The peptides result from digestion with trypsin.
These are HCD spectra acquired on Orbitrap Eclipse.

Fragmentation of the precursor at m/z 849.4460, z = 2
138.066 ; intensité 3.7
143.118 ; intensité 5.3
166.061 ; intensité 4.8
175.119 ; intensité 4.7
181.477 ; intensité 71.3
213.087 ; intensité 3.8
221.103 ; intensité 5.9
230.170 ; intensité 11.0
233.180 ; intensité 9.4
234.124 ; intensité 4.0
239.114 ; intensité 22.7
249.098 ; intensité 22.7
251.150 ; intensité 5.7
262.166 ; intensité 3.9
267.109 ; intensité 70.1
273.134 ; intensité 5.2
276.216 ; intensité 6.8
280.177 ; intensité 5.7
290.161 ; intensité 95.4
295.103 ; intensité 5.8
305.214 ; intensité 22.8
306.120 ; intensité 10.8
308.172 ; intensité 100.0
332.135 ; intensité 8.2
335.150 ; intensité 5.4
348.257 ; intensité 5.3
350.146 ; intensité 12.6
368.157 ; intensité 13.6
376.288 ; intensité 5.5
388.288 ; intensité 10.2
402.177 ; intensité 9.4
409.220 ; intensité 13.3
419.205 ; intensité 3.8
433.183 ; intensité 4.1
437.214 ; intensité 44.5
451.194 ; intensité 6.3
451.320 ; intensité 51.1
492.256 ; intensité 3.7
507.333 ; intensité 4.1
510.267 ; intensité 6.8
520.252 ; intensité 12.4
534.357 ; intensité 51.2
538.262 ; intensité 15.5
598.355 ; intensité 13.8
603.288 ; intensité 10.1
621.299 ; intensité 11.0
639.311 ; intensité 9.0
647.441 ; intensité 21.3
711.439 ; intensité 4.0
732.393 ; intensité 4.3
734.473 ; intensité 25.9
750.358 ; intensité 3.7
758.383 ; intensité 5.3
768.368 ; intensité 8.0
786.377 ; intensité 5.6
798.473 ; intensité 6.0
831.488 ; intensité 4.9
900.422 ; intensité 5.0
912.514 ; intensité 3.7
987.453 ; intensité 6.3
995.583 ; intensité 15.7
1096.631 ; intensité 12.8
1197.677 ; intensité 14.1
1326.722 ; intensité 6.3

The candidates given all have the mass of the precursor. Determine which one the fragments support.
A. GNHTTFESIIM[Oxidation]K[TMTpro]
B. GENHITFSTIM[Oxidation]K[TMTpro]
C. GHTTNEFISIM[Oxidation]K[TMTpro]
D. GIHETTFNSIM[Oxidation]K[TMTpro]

The answer is D. Number of matched b and y ions: 4 for A, 4 for B, 6 for C and 12 for D.

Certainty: 99%
Fragment annotation: 451.320 y1 +K[TMTpro], 598.355 y2 +M[Oxidation], 711.439 y3 +I, 798.473 y4 +S, 912.514 y5 +N, 308.172 b3 +GIH, 437.214 b4 +E, 538.262 b5 +T, 639.311 b6 +T, 786.377 b7 +F, 900.422 b8 +N, 987.453 b9 +S, 534.357 y2-CH4SO, 647.441 y3-CH4SO, 734.473 y4-CH4SO, 995.583 y6-CH4SO, 1096.631 y7-CH4SO, 1197.677 y8-CH4SO, 1326.722 y9-CH4SO, 290.161 b3-H2O, 419.205 b4-H2O, 520.252 b5-H2O, 621.299 b6-H2O, 768.368 b7-H2O, 143.118 a2, 280.177 a3, 409.220 a4, 510.267 a5, 758.383 a7, 239.114 int. HE-CO, 249.098 int. HE-H2O, 251.150 int. IH, 267.109 int. HE, 350.146 int. HET-H2O, 368.157 int. HET, 305.214 tag ion